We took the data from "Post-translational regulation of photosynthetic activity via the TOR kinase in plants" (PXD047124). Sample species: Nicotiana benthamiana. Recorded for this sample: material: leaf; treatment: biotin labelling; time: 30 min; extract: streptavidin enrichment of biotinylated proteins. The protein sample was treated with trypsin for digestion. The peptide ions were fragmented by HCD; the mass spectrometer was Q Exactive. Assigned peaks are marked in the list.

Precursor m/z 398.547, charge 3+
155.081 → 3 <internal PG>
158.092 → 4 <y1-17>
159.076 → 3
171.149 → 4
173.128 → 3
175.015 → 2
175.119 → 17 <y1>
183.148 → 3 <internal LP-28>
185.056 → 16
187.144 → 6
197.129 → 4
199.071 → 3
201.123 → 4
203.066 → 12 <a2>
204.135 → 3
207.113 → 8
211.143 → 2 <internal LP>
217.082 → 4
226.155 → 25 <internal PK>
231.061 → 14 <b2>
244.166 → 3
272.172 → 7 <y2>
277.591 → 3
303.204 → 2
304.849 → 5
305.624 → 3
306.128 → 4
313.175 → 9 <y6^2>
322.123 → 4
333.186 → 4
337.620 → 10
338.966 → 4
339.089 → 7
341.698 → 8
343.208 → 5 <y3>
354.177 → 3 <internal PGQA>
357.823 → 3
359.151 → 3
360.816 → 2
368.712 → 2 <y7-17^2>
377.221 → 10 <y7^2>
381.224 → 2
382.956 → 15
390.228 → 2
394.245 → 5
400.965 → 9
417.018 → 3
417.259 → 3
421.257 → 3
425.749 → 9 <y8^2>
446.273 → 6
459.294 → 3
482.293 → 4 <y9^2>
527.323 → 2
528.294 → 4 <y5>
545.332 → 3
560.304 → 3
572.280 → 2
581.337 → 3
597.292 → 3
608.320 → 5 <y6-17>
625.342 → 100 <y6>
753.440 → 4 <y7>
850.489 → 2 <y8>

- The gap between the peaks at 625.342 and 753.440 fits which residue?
  A gap of 128.098 fits lysine (K), residue mass 128.095.

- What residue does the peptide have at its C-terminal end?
  R = arginine.

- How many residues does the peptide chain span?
  11 residues.

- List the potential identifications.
  DDLPKPGQAPR
Confidence: 0.99
Alternatives: none in contention